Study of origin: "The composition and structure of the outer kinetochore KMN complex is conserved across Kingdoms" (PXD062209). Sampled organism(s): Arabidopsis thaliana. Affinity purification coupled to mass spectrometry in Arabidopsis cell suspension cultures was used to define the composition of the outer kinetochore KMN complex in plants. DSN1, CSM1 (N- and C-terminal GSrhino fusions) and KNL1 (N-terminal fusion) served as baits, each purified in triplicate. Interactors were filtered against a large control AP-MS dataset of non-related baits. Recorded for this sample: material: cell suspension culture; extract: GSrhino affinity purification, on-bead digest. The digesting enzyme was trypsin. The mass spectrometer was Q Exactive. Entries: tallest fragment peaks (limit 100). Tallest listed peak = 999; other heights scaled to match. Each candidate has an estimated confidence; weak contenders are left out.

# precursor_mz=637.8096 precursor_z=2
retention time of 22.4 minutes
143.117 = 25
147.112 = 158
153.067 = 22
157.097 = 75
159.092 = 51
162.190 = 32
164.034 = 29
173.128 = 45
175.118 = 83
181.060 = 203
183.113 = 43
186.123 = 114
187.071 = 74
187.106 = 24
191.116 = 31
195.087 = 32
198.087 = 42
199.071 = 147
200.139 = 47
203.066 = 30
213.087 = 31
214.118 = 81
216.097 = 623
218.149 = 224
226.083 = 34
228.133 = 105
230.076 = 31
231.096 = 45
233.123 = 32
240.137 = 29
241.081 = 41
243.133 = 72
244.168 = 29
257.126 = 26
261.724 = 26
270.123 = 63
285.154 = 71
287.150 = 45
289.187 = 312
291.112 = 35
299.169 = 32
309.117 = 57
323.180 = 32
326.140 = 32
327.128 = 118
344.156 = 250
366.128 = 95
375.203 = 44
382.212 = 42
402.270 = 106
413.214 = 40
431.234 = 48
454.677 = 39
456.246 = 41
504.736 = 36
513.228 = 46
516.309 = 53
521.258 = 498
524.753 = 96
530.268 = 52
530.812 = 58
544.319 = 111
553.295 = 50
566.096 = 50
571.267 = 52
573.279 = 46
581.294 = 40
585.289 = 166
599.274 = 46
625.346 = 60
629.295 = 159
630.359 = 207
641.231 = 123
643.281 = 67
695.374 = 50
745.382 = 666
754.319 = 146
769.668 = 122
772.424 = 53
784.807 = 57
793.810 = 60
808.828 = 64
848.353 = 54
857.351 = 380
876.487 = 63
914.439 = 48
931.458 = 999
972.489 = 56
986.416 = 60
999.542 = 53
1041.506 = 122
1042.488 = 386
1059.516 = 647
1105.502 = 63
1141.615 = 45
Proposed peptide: SQQWDNNIAAK
Match confidence: 99%
Close rivals: none close
Theoretical neutral mass: 1273.6051 Da; Bond coverage: 9 of 10; Measured neutral mass: 1273.605 Da; Order not fixed by the main ion series: S1-Q2
Explained peaks: 147.112 is y1 | 159.092 is imm(W) | 198.087 is b2-H2O | 199.071 is b2-NH3 | 200.139 is y2-H2O | 216.097 is b2 | 218.149 is y2 | 228.133 is internal-NI | 230.076 is internal-DN | 257.126 is internal-QQ | 289.187 is y3 | 299.169 is internal-NIA | 326.140 is b3-H2O | 327.128 is b3-NH3 | 344.156 is b3 | 402.270 is y4 | 413.214 is internal-NNIA | 516.309 is y5 | 521.258 is y9-H2O++ | 530.268 is y9++ | 585.289 is y10-H2O++ | 629.295 is prec-NH3++ | 630.359 is y6 | 745.382 is y7 | 914.439 is y8-NH3 | 931.458 is y8 | 1041.506 is y9-H2O | 1042.488 is y9-NH3 | 1059.516 is y9